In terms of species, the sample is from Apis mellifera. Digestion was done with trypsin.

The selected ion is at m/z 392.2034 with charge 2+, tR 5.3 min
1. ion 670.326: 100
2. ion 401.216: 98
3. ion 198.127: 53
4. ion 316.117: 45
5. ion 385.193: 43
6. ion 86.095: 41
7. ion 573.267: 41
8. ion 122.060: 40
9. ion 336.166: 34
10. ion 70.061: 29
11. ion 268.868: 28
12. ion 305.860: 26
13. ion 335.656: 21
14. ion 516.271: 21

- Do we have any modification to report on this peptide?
  No, none.

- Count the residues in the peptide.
  The peptide is 7 residues long.

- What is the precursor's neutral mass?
  M = (m/z − 1.00728) × 2 = 782.392 Da.

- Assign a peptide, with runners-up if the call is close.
  IPGDPER, probability 99%

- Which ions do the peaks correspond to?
  imm L/I	86.095
y6^2	335.656
y3	401.216
y5	573.267
y6	670.326